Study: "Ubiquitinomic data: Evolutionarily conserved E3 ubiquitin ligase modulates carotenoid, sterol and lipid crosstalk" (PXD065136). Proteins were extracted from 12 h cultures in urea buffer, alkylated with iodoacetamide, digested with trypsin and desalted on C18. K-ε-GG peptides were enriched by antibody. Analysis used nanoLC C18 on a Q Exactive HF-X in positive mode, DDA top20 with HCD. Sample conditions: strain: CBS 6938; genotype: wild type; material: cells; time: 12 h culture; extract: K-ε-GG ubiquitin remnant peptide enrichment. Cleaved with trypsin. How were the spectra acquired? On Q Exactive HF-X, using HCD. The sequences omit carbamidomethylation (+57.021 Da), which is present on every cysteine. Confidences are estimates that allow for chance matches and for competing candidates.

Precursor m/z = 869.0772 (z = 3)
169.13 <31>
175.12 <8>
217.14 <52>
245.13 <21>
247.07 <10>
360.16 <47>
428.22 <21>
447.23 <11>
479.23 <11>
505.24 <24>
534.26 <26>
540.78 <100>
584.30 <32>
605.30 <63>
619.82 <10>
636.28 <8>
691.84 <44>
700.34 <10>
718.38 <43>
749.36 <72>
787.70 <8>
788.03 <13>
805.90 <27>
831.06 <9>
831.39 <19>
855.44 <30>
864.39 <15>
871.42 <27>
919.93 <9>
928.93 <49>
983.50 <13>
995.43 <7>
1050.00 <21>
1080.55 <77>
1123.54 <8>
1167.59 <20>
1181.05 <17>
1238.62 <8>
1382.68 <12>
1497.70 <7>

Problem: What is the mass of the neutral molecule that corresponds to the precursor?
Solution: 2604.210 Da, which is the difference m/z − 1.00728 multiplied by 3.

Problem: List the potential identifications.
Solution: IMDFK[+114.0429]DMLDGSASPGAHLASGQSR, probability 0.99

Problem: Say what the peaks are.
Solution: 175.12 [y1], 217.14 [a2], 245.13 [b2], 247.07 [internal-MD], 360.16 [b3], 428.22 [y8++], 447.23 [y4], 505.24 [internal-DFK[+114.0429]], 534.26 [y5], 540.78 [y11++], 584.30 [y12++], 605.30 [y6], 619.82 [y13++], 636.28 [internal-MDFK[+114.0429]], 691.84 [y15++], 718.38 [y7], 749.36 [b5], 787.70 [y22+++], 788.03 [y22+++ 13C], 805.90 [y17++], 855.44 [y8], 864.39 [b6], 871.42 [y18++], 919.93 [y19-H2O++], 928.93 [y19++], 983.50 [y10], 995.43 [b7], 1050.00 [y20++], 1080.55 [y11], 1123.54 [y21++], 1167.59 [y12], 1181.05 [y22++], 1238.62 [y13], 1382.68 [y15], 1497.70 [y16]